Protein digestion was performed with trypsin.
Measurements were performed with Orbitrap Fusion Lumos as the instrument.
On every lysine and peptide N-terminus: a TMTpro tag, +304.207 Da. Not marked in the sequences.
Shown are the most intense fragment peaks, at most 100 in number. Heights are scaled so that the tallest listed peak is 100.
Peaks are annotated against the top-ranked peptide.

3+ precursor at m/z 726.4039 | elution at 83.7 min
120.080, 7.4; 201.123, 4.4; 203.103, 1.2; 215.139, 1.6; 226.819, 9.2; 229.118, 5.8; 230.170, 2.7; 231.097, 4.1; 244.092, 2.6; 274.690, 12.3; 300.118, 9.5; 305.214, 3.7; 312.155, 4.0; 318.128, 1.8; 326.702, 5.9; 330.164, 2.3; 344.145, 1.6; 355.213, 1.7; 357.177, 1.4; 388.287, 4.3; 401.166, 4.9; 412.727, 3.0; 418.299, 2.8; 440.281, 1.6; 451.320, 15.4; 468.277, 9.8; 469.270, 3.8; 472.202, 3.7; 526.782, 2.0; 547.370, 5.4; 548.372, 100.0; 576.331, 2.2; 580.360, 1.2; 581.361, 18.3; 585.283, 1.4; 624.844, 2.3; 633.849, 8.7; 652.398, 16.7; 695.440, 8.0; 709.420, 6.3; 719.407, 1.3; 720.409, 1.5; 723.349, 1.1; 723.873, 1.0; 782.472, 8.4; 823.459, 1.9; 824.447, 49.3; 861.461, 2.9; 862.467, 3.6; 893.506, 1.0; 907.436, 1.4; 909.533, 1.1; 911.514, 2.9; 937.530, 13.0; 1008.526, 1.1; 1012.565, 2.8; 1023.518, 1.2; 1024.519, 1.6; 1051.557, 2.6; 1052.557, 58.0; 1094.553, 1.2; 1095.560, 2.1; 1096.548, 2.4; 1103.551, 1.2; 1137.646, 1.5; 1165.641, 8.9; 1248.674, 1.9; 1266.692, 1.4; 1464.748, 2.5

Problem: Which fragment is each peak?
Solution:
ion	m/z
immonium F	120.080
internal DI-CO	201.123
internal TE-CO	203.103
internal IT	215.139
internal DI	229.118
internal TE	231.097
internal AGD	244.092
y_2^2+	274.690
internal TES-H2O	300.118
tag ion	305.214
internal DIT-H2O	312.155
internal TES	318.128
internal DIT	330.164
internal DID	344.145
internal LAGD	357.177
internal GDID	401.166
a_1	440.281
y_1	451.320
b_1	468.277
y_2	548.372
b_2	581.361
b_3	652.398
y_3	695.440
b_4	709.420
y_4	782.472
b_5	824.447
y_5-H2O	893.506
a_6	909.533
y_5	911.514
b_6	937.530
y_6	1012.565
b_7	1052.557
a_8	1137.646
b_8	1165.641
b_9-H2O	1248.674
b_9	1266.692
b_11-H2O	1464.748

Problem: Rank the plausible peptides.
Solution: YLAGDIDITESFPK, high, 99%

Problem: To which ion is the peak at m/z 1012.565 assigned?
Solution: Peak at m/z 1012.565, assigned y_6: the last 6 residues (TESFPK), charge 1+.

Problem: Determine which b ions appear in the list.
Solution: b1, b2, b3, b4, b5, b6, b7, b8 and b9.

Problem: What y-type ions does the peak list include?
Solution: y1, y2, y3, y4, y5 and y6.